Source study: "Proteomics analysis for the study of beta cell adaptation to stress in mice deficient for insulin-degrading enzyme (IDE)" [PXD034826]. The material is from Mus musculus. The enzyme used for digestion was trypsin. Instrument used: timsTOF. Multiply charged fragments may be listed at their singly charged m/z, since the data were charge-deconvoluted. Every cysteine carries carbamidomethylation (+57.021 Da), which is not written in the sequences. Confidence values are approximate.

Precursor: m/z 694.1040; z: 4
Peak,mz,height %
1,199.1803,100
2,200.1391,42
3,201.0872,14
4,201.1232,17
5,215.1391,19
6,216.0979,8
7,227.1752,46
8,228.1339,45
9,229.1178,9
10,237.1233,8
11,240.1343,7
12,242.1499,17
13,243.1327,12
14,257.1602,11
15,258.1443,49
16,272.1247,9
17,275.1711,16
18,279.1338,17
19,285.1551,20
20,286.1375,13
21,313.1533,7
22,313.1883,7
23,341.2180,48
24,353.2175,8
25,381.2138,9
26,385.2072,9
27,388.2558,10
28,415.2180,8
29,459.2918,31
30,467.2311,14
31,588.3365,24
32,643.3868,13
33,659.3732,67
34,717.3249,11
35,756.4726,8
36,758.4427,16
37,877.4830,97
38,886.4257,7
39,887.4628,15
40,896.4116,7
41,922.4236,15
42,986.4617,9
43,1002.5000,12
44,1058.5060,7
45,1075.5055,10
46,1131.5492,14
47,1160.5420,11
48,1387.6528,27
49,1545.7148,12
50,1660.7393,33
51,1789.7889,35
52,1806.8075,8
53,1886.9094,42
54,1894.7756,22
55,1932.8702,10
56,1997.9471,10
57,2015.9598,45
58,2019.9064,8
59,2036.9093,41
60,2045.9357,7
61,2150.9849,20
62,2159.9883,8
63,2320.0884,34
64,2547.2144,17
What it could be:
  LLNLGLITESQAHTLEDEVAEALQK, carrying a calcium ion in place of two protons (+37.947 Da) at an undetermined site (0.90)
From protein: Secretogranin-3 (Scg3, P47867)
Protein positions: 178-202
Protein's organism: Mus musculus
Neutral mass: 2772.387 Da
Peak assignments:
y2	275.17
y3	388.26
y4	459.29
y5	588.34
y6	659.37
y7	758.44
y9	1002.50
y10	1131.55
y18	2036.91
y19^2	1075.51
y19^3	717.32
y21	2320.09
y21^2	1160.54
y23	2547.21
b2	227.18
b3	341.22
b17	1886.91
b18	2015.96
y2-H2O	257.16
y2-NH3	258.14
y18-NH3	2019.91
b18-H2O	1997.95
a2	199.18
internal LN-CO	200.14
internal AE	201.09
internal EV-CO	201.12
internal IT	215.14
internal SQ	216.10
internal LN	228.13
internal EV	229.12
internal LQ	242.15
internal LE	243.13
internal AEA	272.12
internal NLG	285.16
internal ALQ	313.19
internal AEAL	385.21